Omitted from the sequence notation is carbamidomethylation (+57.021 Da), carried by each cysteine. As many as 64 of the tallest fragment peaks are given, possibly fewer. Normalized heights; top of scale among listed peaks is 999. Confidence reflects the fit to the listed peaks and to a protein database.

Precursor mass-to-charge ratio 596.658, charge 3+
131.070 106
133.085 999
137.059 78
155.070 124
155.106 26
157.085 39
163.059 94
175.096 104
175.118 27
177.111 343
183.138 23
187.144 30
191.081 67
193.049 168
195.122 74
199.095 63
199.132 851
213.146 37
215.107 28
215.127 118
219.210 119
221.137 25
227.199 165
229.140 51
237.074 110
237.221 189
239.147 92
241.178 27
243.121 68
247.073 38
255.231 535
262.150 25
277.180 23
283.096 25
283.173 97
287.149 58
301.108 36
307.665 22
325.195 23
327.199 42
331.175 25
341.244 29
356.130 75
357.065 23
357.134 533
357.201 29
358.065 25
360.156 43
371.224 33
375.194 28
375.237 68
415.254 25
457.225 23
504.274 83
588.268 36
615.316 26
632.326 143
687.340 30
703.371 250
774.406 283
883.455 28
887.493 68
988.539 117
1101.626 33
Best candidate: MDILDVLTLAAQELSR - high
Monoisotopic mass: 1786.9499 Da | Share of listed intensity explained: 18% | Organism: Homo sapiens | Measured neutral mass: 1786.952 Da
Fragment ions:
mz,ion
175.118,y1
247.073,b2
262.150,y2
307.665,y5-H2O++
360.156,b3
375.237,y3
504.274,y4
588.268,b5
615.316,y5-NH3
632.326,y5
687.340,b6
703.371,y6
774.406,y7
883.455,b8-H2O
887.493,y8
988.539,y9
1101.626,y10

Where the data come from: Material from Homo sapiens was analysed. Conditions of this sample: run type: fraction series; strain: HEK293; material: cells; dose: 1 mg peptide; fraction: 02. The peptides result from digestion with trypsin. The spectra were recorded with HCD fragmentation.